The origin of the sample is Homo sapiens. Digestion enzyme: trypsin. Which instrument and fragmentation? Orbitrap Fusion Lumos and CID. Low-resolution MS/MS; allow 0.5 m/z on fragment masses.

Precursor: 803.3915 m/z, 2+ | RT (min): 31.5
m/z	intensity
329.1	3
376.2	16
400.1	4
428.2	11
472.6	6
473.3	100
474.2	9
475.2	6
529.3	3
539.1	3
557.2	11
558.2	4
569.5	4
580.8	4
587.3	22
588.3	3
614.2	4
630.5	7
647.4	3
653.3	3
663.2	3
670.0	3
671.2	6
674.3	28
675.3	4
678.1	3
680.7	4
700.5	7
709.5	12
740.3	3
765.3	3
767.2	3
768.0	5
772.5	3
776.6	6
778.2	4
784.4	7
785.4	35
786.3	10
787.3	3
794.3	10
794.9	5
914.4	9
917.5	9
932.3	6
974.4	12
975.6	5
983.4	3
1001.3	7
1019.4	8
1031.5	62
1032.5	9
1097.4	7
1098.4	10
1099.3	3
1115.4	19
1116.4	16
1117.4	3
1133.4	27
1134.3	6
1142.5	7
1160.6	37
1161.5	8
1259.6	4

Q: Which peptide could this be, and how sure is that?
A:
- GMGTVEGGDQSNPK(tmt) (confidence 99%)

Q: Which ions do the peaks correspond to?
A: b4-H2O (329.1), y1 (376.2), b5-H2O (428.2), y2 (473.3), y2 M+1 (474.2), b6-H2O (557.2), b6-H2O M+1 (558.2), y9++ (580.8), y3 (587.3), y3 M+1 (588.3), b7-H2O (614.2), b8-H2O (671.2), y4 (674.3), y4 M+1 (675.3), y12++ (709.5), y5-H2O (784.4), y5-NH3 (785.4), p-H2O++ (794.3), b10-H2O (914.4), y6 (917.5), b10 (932.3), y7 (974.4), y7 M+1 (975.6), b11-H2O (1001.3), b11 (1019.4), y8 (1031.5), y8 M+1 (1032.5), b12-H2O (1115.4), b12 (1133.4), b12 M+1 (1134.3), y9-H2O (1142.5), y9 (1160.6), y9 M+1 (1161.5), y10 (1259.6)